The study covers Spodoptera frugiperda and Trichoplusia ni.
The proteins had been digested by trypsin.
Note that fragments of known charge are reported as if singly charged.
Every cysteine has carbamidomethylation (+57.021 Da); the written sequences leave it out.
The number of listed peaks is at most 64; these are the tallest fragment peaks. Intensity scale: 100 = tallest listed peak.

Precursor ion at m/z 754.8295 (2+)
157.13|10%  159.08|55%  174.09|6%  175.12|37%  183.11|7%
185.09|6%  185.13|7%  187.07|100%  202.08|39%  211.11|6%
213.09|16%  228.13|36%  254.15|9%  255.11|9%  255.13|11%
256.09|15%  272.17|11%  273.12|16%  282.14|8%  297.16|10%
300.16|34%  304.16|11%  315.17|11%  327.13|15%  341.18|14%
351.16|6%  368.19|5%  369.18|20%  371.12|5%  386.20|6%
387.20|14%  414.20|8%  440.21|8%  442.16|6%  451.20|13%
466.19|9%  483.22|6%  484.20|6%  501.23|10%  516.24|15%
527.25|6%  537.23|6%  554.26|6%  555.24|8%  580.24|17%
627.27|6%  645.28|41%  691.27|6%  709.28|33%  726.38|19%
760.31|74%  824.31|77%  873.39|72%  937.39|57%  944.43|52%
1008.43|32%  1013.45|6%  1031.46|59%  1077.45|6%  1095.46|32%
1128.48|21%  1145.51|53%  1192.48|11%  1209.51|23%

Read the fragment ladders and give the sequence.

Precursor (2+) at m/z 754.8295: neutral mass 1507.644 Da.

y ladder (C-terminus first), start = water + proton (19.018):
y1 175.12: +156.10 = R
y2 304.16: +129.04 = E
y3 451.20: +147.04 = M(+15.99)
y4 580.24: +129.04 = E
y5 709.28: +129.04 = E
y6 824.31: +115.03 = D
y7 937.39: +113.08 = L/I
y8 1008.43: +71.04 = A
y9 1095.46: +87.03 = S
y10 1209.51: +114.05 = N
Last y ion to whole peptide (MH+): 299.14 = unidentified residues

From a start of one proton (1.007), the b ions read from the N-terminal end:
b(n) 187.07: +186.06 = possibly W, or A + D, or E + G (order not shown)
b(n) 300.16: +113.09 = L/I
b(n) 414.20: +114.04 = N
b(n) 501.23: +87.03 = S

Reading, N- to C-terminus: <gap 186.06>LNSALDEEM(+15.99)ER (unresolved stretches are given as masses). Mass does not tell L from I, so L stands for either.

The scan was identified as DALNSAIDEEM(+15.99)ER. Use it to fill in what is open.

186.06: DA, 186.064 by calculation
The peptide's calculated mass is 1507.646 Da.

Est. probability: 99%
Explained peaks: 157.13 int(AL-CO); 159.08 a2; 174.09 int(NS-CO); 175.12 y1; 185.13 int(AL); 187.07 b2; 202.08 int(NS); 228.13 int(LN); 255.11 int(NSA-H2O); 273.12 int(NSA); 282.14 b3-H2O; 297.16 int(LNS-H2O); 300.16 b3; 304.16 y2; 315.17 int(LNS); 386.20 a4; 387.20 y3-CH4SO; 414.20 b4; 451.20 y3; 483.22 b5-H2O; 484.20 b5-NH3; 501.23 b5; 516.24 y4-CH4SO; 554.26 b6-H2O; 555.24 b6-NH3; 580.24 y4; 645.28 y5-CH4SO; 691.27 y5-H2O; 709.28 y5; 760.31 y6-CH4SO; 824.31 y6; 873.39 y7-CH4SO; 937.39 y7; 944.43 y8-CH4SO; 1008.43 y8; 1031.46 y9-CH4SO; 1077.45 y9-H2O; 1095.46 y9; 1145.51 y10-CH4SO; 1192.48 y10-NH3; 1209.51 y10